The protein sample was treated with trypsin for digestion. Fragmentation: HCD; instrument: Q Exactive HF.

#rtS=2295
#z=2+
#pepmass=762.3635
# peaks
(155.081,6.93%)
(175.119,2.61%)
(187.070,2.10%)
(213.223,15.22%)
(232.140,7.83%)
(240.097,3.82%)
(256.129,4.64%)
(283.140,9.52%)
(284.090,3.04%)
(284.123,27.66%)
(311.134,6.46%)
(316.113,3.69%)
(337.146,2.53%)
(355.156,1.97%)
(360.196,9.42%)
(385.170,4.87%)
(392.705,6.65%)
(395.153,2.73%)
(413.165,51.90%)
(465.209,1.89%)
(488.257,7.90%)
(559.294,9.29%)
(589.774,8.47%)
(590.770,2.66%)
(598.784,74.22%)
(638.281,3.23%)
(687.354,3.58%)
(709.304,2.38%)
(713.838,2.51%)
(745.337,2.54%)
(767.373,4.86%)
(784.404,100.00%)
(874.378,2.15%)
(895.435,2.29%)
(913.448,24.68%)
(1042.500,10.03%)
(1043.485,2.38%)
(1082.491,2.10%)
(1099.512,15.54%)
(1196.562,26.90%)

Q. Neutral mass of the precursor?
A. The neutral mass is 1522.712 Da, from (m/z − 1.00728) × 2.

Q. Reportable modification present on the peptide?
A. None to report.

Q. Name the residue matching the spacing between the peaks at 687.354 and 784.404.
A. Gap 97.050: proline (P), residue mass 97.053.

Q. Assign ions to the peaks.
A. 175.119: y1+, 232.140: y2+, 360.196: y3+, 488.257: y4+, 559.294: y5+, 687.354: y6+, 784.404: y7+, 392.705: y7++, 913.448: y8+, 1042.500: y9+, 1099.512: y10+, 1196.562: y11+, 598.784: y11++, 767.373: y7-NH3+, 895.435: y8-H2O+, 1082.491: y10-NH3+, 589.774: y11-H2O++, 240.097: b3-NH3+, 311.134: b4-NH3+, 465.209: b6-NH3+, 155.081: int(PG), 187.070: int(GE), 284.123: int(PGE), 316.113: int(GEE), 413.165: int(PGEE), 638.281: int(PGEEPQ)

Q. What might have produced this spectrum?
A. QGAAPGEEPQAQQGR (very high, 99%)

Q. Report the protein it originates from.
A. Crooked neck protein (CHLRE_14g621000v5, A0A2K3CXZ4), residues 696 to 710.

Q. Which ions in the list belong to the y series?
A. y1, y2, y3, y4, y5, y6, y7, y8, y9, y10 and y11.

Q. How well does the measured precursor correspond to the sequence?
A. Theoretical m/z = 762.3635, thus error = 0.0 ppm.